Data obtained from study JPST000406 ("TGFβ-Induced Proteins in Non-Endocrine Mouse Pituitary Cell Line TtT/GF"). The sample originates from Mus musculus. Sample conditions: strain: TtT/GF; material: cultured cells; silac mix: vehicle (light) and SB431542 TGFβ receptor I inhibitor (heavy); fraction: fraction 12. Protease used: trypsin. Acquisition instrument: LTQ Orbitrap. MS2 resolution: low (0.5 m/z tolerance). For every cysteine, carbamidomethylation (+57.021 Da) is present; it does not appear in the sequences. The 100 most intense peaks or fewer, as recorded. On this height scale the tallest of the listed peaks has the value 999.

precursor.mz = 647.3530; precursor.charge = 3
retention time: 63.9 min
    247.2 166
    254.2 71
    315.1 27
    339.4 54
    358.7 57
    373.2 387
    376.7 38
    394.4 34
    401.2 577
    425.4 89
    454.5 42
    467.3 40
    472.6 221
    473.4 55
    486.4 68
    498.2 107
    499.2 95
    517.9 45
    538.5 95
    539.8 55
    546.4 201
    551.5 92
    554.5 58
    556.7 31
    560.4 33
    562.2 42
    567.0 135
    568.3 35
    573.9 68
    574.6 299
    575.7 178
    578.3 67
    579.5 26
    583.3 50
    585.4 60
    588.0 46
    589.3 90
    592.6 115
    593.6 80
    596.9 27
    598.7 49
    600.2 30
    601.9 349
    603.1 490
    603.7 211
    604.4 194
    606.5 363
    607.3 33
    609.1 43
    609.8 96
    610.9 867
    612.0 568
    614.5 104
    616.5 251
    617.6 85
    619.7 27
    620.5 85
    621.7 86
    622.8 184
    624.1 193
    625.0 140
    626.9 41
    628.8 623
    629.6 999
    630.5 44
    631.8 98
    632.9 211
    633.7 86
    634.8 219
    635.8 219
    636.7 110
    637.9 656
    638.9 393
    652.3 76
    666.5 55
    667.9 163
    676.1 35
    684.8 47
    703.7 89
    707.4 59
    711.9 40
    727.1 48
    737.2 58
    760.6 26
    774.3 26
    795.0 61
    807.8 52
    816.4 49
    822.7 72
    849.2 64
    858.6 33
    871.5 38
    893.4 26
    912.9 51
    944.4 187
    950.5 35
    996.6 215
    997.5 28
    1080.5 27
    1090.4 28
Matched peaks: none made
Peptide: no peptide assigned